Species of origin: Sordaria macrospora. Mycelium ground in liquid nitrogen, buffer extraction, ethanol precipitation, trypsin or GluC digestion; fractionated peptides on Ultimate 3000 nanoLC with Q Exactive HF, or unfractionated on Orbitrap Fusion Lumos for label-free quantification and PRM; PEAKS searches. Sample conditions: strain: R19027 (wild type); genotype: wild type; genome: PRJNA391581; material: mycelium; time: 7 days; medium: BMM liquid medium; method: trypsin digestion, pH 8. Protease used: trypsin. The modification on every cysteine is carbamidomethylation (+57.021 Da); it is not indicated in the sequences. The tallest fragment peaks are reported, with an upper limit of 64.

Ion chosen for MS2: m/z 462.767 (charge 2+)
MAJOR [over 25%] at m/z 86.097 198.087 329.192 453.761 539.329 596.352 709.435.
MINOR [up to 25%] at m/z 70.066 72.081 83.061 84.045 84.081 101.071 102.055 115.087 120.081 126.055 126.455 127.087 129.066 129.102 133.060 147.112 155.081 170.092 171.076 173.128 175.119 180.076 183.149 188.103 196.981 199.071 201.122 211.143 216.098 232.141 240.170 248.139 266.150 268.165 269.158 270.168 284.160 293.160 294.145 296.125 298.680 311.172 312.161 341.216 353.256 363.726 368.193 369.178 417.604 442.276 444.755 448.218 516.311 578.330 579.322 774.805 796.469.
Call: QSLGPLPGR, probability 99%
Intensity explained: 71%
Cleavages seen: 8 of 8
Protein: Protein farnesyltransferase subunit beta (SMACR_07927, A0A8S8ZSZ3)
Protein positions: 147-155
Protein's organism: Sordaria macrospora
Order taken from the database: none
Fragment assignments: 175.12 y1 | 232.14 y2 | 329.19 y3 | 442.28 y4 | 539.33 y5 | 270.17 y5(2+) | 298.68 y6(2+) | 709.44 y7 | 796.47 y8 | 216.10 b2 | 198.09 b2-H2O | 199.07 b2-NH3 | 311.17 b3-H2O | 368.19 b4-H2O | 369.18 b4-NH3 | 578.33 b6-H2O | 101.07 a1 | 188.10 a2 | 453.76 parent-H2O(2+) | 127.09 internal GP-CO | 155.08 internal GP | 173.13 internal SL-CO | 183.15 internal PL-CO | 201.12 internal SL | 211.14 internal PL | 268.17 internal LGP | 70.07 Imm-P | 84.05 Imm-Q-NH3 | 86.10 Imm-L/I